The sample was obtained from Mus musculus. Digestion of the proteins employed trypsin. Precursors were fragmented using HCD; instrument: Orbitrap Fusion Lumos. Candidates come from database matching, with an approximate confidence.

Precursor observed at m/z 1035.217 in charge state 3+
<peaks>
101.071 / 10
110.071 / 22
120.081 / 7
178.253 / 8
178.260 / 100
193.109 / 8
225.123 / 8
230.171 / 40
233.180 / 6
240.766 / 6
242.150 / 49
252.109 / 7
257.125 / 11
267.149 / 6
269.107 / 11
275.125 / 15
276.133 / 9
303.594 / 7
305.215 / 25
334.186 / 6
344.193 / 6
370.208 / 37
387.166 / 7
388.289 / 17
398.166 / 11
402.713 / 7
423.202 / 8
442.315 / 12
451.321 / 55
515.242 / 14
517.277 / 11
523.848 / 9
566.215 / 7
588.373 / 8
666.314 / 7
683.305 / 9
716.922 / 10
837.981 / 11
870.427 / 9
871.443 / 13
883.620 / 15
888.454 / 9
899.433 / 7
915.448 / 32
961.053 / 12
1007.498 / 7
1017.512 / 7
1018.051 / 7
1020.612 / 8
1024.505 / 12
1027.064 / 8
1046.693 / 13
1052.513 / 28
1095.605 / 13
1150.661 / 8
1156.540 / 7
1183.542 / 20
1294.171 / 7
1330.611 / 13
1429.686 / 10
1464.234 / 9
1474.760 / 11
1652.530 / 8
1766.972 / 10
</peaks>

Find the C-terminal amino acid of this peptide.
K = lysine.

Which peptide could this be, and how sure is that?
LQQFFNHHMFVLEQEEYK[TMTpro]K[TMTpro] (99%)

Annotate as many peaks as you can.
imm. Q at 101.071, imm. H at 110.071, imm. F at 120.081, b2-17 at 225.123, b2 at 242.150, NH internal at 252.109, QQ internal at 257.125, HM internal at 269.107, HH internal at 275.125, QF internal at 276.133, intact tag at 305.215, b3 at 370.208, QFF internal at 423.202, y2(2+) at 442.315, y1 at 451.321, HMFV internal at 515.242, b4 at 517.277, y3(2+) at 523.848, y4(2+) at 588.373, y6(2+) at 716.922, y8(2+) at 837.981, y2 at 883.620, b7 at 915.448, y10(2+) at 961.053, y11-17(2+) at 1018.051, y3 at 1046.693, b8 at 1052.513, b9 at 1183.542, b10 at 1330.611, b11 at 1429.686